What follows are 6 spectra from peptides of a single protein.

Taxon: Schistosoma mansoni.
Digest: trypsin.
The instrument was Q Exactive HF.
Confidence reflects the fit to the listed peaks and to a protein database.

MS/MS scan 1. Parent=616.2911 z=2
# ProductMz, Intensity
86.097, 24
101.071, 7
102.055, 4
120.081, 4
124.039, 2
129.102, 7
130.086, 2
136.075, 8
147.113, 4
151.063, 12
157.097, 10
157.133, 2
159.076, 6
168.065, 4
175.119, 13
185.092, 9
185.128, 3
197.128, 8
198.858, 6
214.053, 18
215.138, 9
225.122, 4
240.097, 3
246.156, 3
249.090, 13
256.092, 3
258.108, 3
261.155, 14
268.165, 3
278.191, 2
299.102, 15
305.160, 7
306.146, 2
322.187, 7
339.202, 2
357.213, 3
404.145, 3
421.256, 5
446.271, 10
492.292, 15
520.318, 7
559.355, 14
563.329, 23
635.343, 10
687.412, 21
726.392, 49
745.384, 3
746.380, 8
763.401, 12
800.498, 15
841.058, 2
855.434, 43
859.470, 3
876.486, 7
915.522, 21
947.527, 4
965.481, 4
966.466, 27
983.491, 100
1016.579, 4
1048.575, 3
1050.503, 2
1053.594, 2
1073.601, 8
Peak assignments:
175.12 → y1
322.19 → y2
421.26 → y3
492.29 → y4
563.33 → y5
726.39 → y6
855.43 → y7
983.49 → y8
249.09 → b2
305.16 → y2-NH3
965.48 → y8-H2O
966.47 → y8-NH3
185.09 → b2-CH4SO
240.10 → int QE-H2O
258.11 → int QE
306.15 → int YAA
101.07 → Q immonium
102.06 → E immonium
120.08 → F immonium
136.08 → Y immonium
Candidate sequences:
1. TM[+15.9949]QEYAAVFR | secure, 99%

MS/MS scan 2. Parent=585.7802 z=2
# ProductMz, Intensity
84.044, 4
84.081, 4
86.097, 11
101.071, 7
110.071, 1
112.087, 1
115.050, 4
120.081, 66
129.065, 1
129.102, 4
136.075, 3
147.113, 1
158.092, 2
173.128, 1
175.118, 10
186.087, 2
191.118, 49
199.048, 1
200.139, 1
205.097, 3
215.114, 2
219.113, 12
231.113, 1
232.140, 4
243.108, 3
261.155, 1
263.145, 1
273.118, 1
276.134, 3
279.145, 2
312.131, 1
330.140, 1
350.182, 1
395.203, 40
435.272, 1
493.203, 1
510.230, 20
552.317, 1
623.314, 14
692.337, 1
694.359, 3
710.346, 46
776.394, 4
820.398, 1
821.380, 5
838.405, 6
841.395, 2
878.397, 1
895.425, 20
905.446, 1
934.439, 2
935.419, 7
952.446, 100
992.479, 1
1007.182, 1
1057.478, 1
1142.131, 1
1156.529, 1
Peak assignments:
175.12 → y1
232.14 → y2
395.20 → y3
510.23 → y4
623.31 → y5
710.35 → y6
838.41 → y7
895.43 → y8
952.45 → y9
219.11 → b2
276.13 → b3
158.09 → y1-NH3
215.11 → y2-NH3
493.20 → y4-NH3
692.34 → y6-H2O
820.40 → y7-H2O
821.38 → y7-NH3
878.40 → y8-NH3
934.44 → y9-H2O
935.42 → y9-NH3
191.12 → a2
115.05 → int GG
186.09 → int GQ
205.10 → int FG
243.11 → int GGQ
273.12 → int GQS
330.14 → int GGQS
84.04 → Q-NH3 immonium
86.10 → L/I immonium
101.07 → Q immonium
112.09 → R-NH3 immonium
120.08 → F immonium
136.08 → Y immonium
Candidate sequences:
1. AFGGQSIDYGR | secure, 99%

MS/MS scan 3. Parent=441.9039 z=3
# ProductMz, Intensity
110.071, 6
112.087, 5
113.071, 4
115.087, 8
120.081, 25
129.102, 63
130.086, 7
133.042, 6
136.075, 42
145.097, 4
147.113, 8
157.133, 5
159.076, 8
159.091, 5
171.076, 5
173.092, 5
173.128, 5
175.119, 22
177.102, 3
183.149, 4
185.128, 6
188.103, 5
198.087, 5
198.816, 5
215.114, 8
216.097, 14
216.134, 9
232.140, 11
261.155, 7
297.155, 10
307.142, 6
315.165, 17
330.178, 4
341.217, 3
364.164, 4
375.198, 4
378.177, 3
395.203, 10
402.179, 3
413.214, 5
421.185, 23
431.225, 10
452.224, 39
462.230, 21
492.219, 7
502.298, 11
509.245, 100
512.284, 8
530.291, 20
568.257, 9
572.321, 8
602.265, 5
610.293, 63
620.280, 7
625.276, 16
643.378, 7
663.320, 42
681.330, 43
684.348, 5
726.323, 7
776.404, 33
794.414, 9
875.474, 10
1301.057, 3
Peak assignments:
175.12 → y1
232.14 → y2
395.20 → y3
452.22 → y4
509.25 → y5
610.29 → y6
681.33 → y7
794.41 → y8
216.13 → b2
330.18 → b3
431.23 → b4
530.29 → b5
643.38 → b6
215.11 → y2-NH3
378.18 → y3-NH3
492.22 → y5-NH3
663.32 → y7-H2O
776.40 → y8-H2O
875.47 → y9-H2O
413.21 → b4-H2O
512.28 → b5-H2O
502.30 → a5
145.10 → int AT-CO
157.13 → int LA-CO
159.08 → int TG
173.09 → int AT
185.13 → int LA
188.10 → int NT-CO
198.09 → int NT-H2O
216.10 → int NT
297.16 → int NTV-H2O
315.17 → int NTV
112.09 → R-NH3 immonium
136.08 → Y immonium
Candidate sequences:
1. SKNTVLATGGYGR | secure, 99%
Apparently also in the isolation window: C[+57.0215]TKPITGFGGC[+57.0215]K, charge 3, m/z 442.55; its peaks: y1 147.11, y2 307.14, y3 364.16, y4 421.19, y5 568.26, y6 625.28, y7 726.32

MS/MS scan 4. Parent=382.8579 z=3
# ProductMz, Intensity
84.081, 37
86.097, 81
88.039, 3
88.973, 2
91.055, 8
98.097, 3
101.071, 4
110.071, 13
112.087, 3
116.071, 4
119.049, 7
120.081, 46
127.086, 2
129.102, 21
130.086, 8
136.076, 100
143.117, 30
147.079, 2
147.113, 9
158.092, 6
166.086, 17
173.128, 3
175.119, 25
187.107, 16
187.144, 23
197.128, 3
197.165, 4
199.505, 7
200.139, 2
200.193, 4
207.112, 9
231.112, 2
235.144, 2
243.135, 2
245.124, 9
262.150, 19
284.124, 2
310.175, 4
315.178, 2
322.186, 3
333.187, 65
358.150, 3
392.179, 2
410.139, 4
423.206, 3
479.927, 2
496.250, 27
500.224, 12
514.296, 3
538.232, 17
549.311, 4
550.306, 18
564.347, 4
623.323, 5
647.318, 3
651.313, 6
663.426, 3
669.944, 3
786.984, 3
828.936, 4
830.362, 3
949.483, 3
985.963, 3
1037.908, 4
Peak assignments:
175.12 → y1
262.15 → y2
333.19 → y3
496.25 → y4
423.21 → b3
538.23 → b4
651.31 → b5
158.09 → y1-NH3
245.12 → y2-NH3
315.18 → y3-H2O
623.32 → a5
392.18 → int YDL
410.14 → int MYD
84.08 → K-NH3 immonium
86.10 → L/I immonium
88.04 → D immonium
112.09 → R-NH3 immonium
136.08 → Y immonium
Candidate sequences:
1. KMYDLYASR | secure, 99%

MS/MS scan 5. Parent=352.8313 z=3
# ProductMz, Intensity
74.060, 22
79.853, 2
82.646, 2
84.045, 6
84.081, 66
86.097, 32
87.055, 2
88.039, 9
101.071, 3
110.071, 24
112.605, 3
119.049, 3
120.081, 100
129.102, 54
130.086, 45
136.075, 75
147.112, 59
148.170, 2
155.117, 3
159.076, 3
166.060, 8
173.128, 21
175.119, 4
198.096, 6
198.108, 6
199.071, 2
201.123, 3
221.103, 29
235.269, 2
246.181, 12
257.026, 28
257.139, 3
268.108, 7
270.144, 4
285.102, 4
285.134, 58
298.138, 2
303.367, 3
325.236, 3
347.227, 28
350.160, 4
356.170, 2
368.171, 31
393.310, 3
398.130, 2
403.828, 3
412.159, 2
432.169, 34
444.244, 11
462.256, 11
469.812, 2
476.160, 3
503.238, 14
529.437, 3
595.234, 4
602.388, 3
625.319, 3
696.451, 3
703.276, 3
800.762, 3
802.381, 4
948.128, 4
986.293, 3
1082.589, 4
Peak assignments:
147.11 → y1
74.06 → y1++
246.18 → y2
347.23 → y3
462.26 → y4
625.32 → y5
285.13 → b2
432.17 → b3
595.23 → b4
129.10 → y1-H2O
130.09 → y1-NH3
444.24 → y4-H2O
368.17 → b3-CH4SO
257.14 → a2
173.13 → int TV-CO
201.12 → int TV
285.10 → int HM[+15.9949]
84.08 → K-NH3 immonium
88.04 → D immonium
110.07 → H immonium
120.08 → F immonium
136.08 → Y immonium
Candidate sequences:
1. FHM[+15.9949]YDTVK | secure, 99%

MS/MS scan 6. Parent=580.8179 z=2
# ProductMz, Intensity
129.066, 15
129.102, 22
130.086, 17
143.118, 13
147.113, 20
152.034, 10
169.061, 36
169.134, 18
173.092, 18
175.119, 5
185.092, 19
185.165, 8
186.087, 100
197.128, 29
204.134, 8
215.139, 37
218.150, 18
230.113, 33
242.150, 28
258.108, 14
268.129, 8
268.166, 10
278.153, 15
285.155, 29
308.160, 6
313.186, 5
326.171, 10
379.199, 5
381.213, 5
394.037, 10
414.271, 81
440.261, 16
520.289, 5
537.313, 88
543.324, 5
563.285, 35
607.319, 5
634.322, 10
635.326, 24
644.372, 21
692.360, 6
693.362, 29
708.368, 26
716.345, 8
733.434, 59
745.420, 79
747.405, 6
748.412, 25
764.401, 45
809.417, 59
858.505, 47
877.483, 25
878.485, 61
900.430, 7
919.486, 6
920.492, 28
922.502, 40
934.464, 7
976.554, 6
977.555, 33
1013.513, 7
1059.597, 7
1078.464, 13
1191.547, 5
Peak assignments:
147.11 → y1
218.15 → y2
414.27 → y4
692.36 → y6
186.09 → b2
285.16 → b3
129.10 → y1-H2O
130.09 → y1-NH3
169.06 → b2-NH3
268.13 → b3-NH3
381.21 → b4-NH3
268.17 → int PVA
Candidate sequences:
1. GQVLAYDPVAK | secure, 99%
Apparently also in the isolation window: EITALAPSTMK, charge 2, m/z 581.31; its peaks: y2 278.15, y3 379.20, y5 563.29, y6 634.32, y7 747.41, y9 919.49

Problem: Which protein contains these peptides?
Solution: Succinate dehydrogenase [ubiquinone] flavoprotein subunit, mitochondrial (G4LY63).

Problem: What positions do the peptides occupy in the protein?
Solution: FHMYDTVK (104-111), AFGGQSIDYGR (155-165), SKNTVLATGGYGR (232-244), GQVLAYDPVAK (402-412), TMQEYAAVFR (503-512), KMYDLYASR (523-531).

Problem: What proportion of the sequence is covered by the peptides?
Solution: Out of 650 residues, 62; that is 10%.